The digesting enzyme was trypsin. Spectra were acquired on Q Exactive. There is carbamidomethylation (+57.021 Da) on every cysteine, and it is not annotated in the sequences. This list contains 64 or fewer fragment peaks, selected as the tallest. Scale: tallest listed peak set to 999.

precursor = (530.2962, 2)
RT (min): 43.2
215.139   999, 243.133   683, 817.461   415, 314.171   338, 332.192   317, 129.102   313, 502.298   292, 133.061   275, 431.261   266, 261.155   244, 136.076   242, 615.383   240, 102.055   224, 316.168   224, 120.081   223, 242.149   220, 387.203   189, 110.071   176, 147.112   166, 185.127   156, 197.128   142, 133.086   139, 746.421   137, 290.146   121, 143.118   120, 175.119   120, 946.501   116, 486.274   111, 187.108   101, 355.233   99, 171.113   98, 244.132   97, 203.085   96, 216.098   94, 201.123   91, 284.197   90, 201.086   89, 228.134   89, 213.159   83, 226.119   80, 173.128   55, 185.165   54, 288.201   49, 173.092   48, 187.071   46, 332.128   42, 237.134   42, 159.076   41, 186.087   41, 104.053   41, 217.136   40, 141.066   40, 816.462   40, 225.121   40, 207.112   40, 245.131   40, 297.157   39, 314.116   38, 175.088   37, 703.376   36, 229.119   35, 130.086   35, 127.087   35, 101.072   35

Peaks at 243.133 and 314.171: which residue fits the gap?
Peak-to-peak difference 71.038; matches alanine (A), residue mass 71.037.

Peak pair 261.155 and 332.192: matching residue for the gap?
Gap: 71.037 | Match: alanine (A) | Residue mass: 71.037

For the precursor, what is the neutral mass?
1058.578 Da; that is (m/z − 1.00728) times 2.

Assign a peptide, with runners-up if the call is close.
- LEAMLAVANK (confidence 99%)

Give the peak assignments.
- E immonium, 102.055
- M immonium, 104.053
- y1-H2O, 129.102
- y1-NH3, 130.086
- internal AV-CO, 143.118
- y1, 147.112
- internal AV, 171.113
- internal EA-CO, 173.092
- internal AM-CO, 175.088
- internal LA, 185.127
- internal AN, 186.087
- internal EA, 201.086
- internal AM, 203.085
- a2, 215.139
- internal ML-CO, 217.136
- b2-H2O, 225.121
- internal AVA, 242.149
- b2, 243.133
- y2-NH3, 244.132
- internal ML, 245.131
- y2, 261.155
- internal LAV, 284.197
- internal EAM-H2O, 314.116
- b3, 314.171
- internal AML, 316.168
- internal EAM, 332.128
- y3, 332.192
- internal LAVA, 355.233
- internal AMLA, 387.203
- y4, 431.261
- y5, 502.298
- y6, 615.383
- y7, 746.421
- y8, 817.461
- y9, 946.501

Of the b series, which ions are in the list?
b2 and b3.

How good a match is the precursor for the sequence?
The theoretical m/z is 530.2970, which gives an error of -1.5 ppm.

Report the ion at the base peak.
The annotation at m/z 215.139 is a2, which stands for the first 2 residues (LE), charge 1+, minus CO.

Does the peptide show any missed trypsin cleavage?
No missed cleavages.